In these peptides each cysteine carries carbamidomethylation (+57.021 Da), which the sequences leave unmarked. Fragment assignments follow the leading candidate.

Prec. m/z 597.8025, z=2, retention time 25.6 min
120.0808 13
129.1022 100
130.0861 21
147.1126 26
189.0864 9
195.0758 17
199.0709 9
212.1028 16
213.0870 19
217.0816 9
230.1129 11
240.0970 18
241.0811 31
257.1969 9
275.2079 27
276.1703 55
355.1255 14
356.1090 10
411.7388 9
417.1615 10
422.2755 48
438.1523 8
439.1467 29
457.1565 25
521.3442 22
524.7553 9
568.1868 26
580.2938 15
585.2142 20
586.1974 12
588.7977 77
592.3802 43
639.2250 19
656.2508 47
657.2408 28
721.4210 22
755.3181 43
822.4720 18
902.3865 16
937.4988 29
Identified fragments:
* 147.1126 = y1
* 275.2079 = y2
* 422.2755 = y3
* 521.3442 = y4
* 592.3802 = y5
* 721.4210 = y6
* 822.4720 = y7
* 411.7388 = y7++
* 937.4988 = y8
* 524.7553 = b9++
* 129.1022 = y1-H2O
* 130.0861 = y1-NH3
* 257.1969 = y2-H2O
* 240.0970 = b2-H2O
* 241.0811 = b2-NH3
* 355.1255 = b3-H2O
* 356.1090 = b3-NH3
* 457.1565 = b4-NH3
* 585.2142 = b5-H2O
* 586.1974 = b5-NH3
* 656.2508 = b6-H2O
* 657.2408 = b6-NH3
* 755.3181 = b7-H2O
* 902.3865 = b8-H2O
* 230.1129 = a2
* 588.7977 = precursor-H2O++
* 189.0864 = int. DT-CO
* 199.0709 = int. DT-H2O
* 217.0816 = int. DT
* 276.1703 = int. FK
* 417.1615 = int. DTEA
* 120.0808 = F immonium
Putative peptide: QEDTEAVFKK
How sure: 99%
Elemental formula: C52H83N13O19
Monoisotopic mass: 1193.5928 Da
Error: -2.0 ppm
Intensity explained: 85%
Cleavages seen: 8 of 9
Protein match: U3 small nucleolar RNA-associated protein 6 homolog (UTP6, Q9NYH9)
Residues: 454-463
Species: Homo sapiens
Order not shown by the fragments: Q1-E2

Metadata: The sample comes from Homo sapiens. Fragmentation mode: HCD.